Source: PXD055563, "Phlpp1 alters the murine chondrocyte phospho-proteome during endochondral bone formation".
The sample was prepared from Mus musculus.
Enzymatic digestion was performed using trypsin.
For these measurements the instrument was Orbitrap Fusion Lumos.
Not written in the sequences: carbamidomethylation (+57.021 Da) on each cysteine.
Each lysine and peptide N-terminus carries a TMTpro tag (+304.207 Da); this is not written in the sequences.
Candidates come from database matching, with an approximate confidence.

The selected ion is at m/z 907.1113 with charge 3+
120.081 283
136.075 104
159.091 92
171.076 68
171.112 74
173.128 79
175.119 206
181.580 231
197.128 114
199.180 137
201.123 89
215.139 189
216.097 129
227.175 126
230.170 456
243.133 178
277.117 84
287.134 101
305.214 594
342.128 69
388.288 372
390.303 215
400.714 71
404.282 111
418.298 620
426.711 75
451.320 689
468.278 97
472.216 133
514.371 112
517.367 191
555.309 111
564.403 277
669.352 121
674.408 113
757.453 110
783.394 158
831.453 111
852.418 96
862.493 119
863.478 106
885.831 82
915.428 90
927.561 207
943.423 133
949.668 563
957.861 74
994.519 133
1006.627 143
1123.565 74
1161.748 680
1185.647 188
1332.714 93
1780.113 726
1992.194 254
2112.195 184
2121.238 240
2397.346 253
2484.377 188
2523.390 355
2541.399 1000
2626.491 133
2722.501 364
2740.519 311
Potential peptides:
  YSGGNCVTDEFEEGIQDIILR 90%
Theoretical neutral mass: 2718.3132 Da
Protein match: BAG family molecular chaperone regulator 5 (Bag5, Q8CI32)
Neutral mass: 2718.312 Da
Specificity: one end was not made by the enzyme
Residues the ladder does not order: V7-E10, G14-I15, Q16-D17
Peak assignments:
175.119  y1
514.371  y4
757.453  y6
927.561  y8
1185.647  y10
1332.714  y11
468.278  b1
555.309  b2
669.352  b4
783.394  b5
943.423  b6
915.428  a6
120.081  imm(F)
136.075  imm(Y)
305.214  intact tag